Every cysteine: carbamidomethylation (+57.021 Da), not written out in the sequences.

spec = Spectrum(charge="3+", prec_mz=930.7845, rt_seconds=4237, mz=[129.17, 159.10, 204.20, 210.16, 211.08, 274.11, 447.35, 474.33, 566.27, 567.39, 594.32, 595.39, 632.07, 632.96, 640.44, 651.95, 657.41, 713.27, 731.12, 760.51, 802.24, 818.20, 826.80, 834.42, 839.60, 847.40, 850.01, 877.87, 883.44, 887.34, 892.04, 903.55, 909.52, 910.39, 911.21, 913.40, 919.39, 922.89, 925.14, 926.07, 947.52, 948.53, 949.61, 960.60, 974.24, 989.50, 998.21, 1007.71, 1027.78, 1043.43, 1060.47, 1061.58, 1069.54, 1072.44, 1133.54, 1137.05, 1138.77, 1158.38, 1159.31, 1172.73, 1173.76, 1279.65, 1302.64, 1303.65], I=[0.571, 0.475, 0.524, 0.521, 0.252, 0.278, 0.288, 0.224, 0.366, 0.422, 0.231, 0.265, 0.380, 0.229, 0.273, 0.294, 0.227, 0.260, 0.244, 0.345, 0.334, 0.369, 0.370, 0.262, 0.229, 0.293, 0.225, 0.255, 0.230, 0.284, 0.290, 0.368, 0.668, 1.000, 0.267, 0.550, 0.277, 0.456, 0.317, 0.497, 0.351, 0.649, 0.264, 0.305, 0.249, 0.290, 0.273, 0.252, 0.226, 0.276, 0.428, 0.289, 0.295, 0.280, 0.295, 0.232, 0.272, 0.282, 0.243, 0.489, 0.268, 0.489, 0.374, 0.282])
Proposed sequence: SM(ox)GGKEDLIWELLNQAQ(deam)EHFGKDK (confidence 0.85)
PTMs: oxidation on M2 and deamidation on Q17; Elemental formula: C122H188N32O41S; Calculated monoisotopic mass: 2789.3330 Da; Precursor mass error: -0.5 ppm; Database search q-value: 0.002; Protein match: Serotransferrin (TF, P02787); Position in protein: 274-297; Measured neutral mass: 2789.332 Da; Residues whose order the peaks leave open: S1-L8, Q17-H19, G21-K24
Peak annotations: {"y1-H2O": 129.17, "immonium W": 159.10, "b3-H2O": 274.11, "y4": 447.35, "b9 2+": 474.33, "b10 2+": 567.39, "y5": 594.32, "b11 2+": 632.07, "y11 2+": 651.95, "b14 2+": 802.24, "b8": 834.42, "a9": 919.39, "y15 2+": 922.89, "p-H2O 3+": 925.14, "b9": 947.52, "y8": 989.50, "y9-NH3": 1043.43, "y9": 1060.47, "y9 isotope": 1061.58, "b10": 1133.54, "b20 2+": 1172.73, "y11": 1302.64, "y11 isotope": 1303.65}

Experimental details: Organism(s): Homo sapiens. The study asks whether pregnancy-related proteins in cerebrospinal fluid are associated with preeclampsia. CSF collected at spinal anesthesia from preeclamptic women, normotensive pregnant women and non-pregnant women was compared by label-free proteomics. CSF (1 mL) taken before anesthetic administration, centrifuged within one hour, stored at -80 °C; label-free LC-MS/MS on an Orbitrap Fusion Lumos. Recorded for this sample: material: cerebrospinal fluid. Protease used: trypsin. Acquisition details: instrument Orbitrap Fusion Lumos, fragmentation HCD. Fragment masses are of low resolution, good to about 0.5 m/z.